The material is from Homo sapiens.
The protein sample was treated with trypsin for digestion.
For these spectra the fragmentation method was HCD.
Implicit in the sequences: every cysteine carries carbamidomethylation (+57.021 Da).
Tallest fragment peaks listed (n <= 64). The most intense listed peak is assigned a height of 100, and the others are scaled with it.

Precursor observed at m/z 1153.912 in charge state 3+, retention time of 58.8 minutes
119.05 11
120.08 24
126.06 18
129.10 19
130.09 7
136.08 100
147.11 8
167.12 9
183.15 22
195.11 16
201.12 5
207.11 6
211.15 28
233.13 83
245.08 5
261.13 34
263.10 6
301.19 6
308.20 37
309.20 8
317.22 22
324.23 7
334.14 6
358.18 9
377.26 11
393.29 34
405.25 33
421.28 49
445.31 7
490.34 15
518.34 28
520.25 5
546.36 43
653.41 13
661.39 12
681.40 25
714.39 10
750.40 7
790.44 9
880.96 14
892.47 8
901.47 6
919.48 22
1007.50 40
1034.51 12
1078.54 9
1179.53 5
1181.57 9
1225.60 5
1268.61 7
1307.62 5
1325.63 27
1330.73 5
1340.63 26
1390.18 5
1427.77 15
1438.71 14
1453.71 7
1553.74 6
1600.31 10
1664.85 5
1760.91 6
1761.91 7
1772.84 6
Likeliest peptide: YPPPLIPPRGEVN[Deamidated]AADAFDIGSFDEEDTKGIK (leaning) / YPPPLIPPRGEVNAADAFDIGSFDEEDTKGIK at M+1 (doubtful)
Observed mass: 3458.714 Da
Ions assigned (top candidate):
136.08,imm Y
233.13,a2
421.28,int PPLI
546.36,y5
308.20,int PPL
261.13,b2
405.25,int PPPL
211.15,int PL
518.34,int PPPLI
1325.63,y12
681.40,b6
120.08,imm F
317.22,y3
919.48,y8
183.15,int PL-CO
129.10,y1-H2O
195.11,int PP
1438.71,y13
653.41,a6
661.39,y6
1034.51,y9
1600.31,y30(2+)
1181.57,y10
358.18,b3
790.44,y7
167.12,int PP-CO
147.11,y1
445.31,y4
1268.61,y11
130.09,y1-NH3
324.23,int PLI
1553.74,y14
263.10,int FD
901.47,y8-H2O
334.14,int DAF
1307.62,y12-H2O
245.08,int DE